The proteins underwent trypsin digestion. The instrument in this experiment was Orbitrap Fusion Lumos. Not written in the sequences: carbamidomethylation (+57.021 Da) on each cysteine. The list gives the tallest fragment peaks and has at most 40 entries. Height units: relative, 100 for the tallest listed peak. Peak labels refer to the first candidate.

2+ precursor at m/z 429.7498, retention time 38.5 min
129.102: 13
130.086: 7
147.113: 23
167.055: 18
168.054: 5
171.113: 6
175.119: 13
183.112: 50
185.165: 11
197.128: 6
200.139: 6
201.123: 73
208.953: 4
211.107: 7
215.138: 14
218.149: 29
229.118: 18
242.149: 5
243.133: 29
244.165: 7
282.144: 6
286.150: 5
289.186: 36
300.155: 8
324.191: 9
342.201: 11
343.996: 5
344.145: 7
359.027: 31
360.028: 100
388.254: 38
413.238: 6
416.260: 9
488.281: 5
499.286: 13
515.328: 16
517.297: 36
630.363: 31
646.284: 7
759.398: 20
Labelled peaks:
129.102: y1-H2O
130.086: y1-NH3
147.113: y1
171.113: internal VA
200.139: y2-H2O
201.123: a2
211.107: b2-H2O
215.138: internal LE-CO
218.149: y2
229.118: b2
242.149: internal VAA
243.133: internal LE
282.144: internal EVA-H2O
289.186: y3
300.155: internal EVA
324.191: b3-H2O
342.201: b3
388.254: y4
413.238: internal LEVA
499.286: y5-H2O
517.297: y5
Suggested sequence: EVLEVAAK
Match probability: 99%
Formula: C38H67N9O13
Calculated monoisotopic mass: 857.4858 Da
Precursor mass error: -0.9 ppm
Share of listed intensity explained: 53%
Bonds covered: 6 of 7